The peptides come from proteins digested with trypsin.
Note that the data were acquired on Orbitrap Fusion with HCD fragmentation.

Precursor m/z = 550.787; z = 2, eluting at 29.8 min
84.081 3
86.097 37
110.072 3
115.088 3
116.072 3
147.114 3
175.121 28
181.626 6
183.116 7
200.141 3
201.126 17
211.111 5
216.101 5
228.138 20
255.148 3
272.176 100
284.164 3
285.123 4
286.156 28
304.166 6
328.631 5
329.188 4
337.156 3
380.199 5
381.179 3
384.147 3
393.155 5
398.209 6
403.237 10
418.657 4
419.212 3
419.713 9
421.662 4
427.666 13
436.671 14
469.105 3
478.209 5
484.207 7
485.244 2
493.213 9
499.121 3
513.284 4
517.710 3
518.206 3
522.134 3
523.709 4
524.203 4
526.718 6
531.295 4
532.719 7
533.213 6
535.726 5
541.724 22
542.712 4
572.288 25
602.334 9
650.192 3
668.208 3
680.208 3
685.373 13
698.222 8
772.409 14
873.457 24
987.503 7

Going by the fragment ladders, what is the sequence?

Charge 2+ and m/z 550.787 put the neutral mass of the precursor at 1099.559 Da.

Starting from water plus a proton (19.018), the y series reads from the C-terminus:
y1 175.121: +156.103 = R
y2 272.176: +97.055 = P
y? 572.288: +300.112 = tentatively H + Y, or N + W, order unknown
y? 685.373: +113.085 = L/I
y? 772.409: +87.036 = S
y? 873.457: +101.048 = T
y? 987.503: +114.046 = N
Subtracting the last y ion from MH+: 113.06 = L/I

Here is the b series, read from the N-terminus and starting from a proton (1.007):
b2 228.138: +227.131 = tentatively A + R, or L/I + N, or Q + V, order unknown
b3 329.188: +101.050 = T

What the steps support is LNTSL{300.112}PR; they leave the rest open. L is written for L/I.

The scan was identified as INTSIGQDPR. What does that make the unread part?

Gap 300.112 -> GQD (300.107)
Peptide mass: 1099.562 Da (calculated).

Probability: 99%
Fragment annotation: 86.097 imm. L/I, 175.121 y1, 183.116 internal SI-H2O, 200.141 a2, 201.126 internal SI, 211.111 b2-NH3, 216.101 internal NT, 228.138 b2, 255.148 y2-NH3, 272.176 y2, 329.188 b3, 398.209 b4-H2O, 485.244 y9-H2O²⁺, 572.288 y5, 685.373 y6, 772.409 y7, 873.457 y8, 987.503 y9